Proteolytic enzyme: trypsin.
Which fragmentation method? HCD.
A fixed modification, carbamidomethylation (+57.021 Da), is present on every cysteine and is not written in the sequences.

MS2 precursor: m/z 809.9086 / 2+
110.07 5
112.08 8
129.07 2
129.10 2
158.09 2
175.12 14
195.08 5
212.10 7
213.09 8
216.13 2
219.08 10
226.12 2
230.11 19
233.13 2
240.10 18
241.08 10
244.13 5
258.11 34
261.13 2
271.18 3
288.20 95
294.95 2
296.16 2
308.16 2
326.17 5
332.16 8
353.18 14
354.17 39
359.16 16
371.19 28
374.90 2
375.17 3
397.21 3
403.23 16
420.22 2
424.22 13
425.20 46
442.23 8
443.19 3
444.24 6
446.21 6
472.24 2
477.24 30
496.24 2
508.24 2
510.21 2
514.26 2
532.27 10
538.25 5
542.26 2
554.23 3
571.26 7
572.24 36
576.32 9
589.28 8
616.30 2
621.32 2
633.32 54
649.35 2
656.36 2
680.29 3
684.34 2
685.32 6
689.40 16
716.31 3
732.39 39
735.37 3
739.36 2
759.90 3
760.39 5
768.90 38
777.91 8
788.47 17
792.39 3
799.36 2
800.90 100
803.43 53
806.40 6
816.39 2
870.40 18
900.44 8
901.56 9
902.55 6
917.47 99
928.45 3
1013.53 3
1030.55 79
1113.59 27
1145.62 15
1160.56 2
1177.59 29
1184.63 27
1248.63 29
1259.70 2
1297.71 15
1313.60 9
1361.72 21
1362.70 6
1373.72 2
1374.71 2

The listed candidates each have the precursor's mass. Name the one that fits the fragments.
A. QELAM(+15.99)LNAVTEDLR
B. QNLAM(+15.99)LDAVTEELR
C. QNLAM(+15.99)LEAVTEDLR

QELAM(+15.99)LNAVTEDLR, choice A. b and y ions with a match: 15 for A, 2 for B and 8 for C.

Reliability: confident, 99%
Assigned peaks: y1 +R (175.12); y2 +L (288.20); y3 +D (403.23); y4 +E (532.27); y5 +T (633.32); y6 +V (732.39); y7 +A (803.43); y8 +N (917.47); y9 +L (1030.55); y10 +M(+15.99) (1177.59); y11 +A (1248.63); b2 +QE (258.11); b3 +L (371.19); b4 +A (442.23); b7 +M(+15.99)LN (816.39); y1-NH3 (158.09); y2-NH3 (271.18); y8-NH3 (900.44); y9-NH3 (1013.53); y10-CH4SO (1113.59); y10-NH3 (1160.56); y11-CH4SO (1184.63); y12-CH4SO (1297.71); b2-H2O (240.10); b2-NH3 (241.08); b3-H2O (353.18); b3-NH3 (354.17); b4-H2O (424.22); b4-NH3 (425.20); b5-H2O (571.26); b5-NH3 (572.24); b6-H2O (684.34); b6-NH3 (685.32); b7-NH3 (799.36); b8-NH3 (870.40); b12-H2O (1313.60); a2 (230.11); precursor-CH4SO(2+) (777.91); precursor-H2O(2+) (800.90); AM(+15.99) internal (219.08); M(+15.99)L-CO internal (233.13); M(+15.99)L internal (261.13); LAM(+15.99) internal (332.16); M(+15.99)LN internal (375.17); AM(+15.99)LN internal (446.21)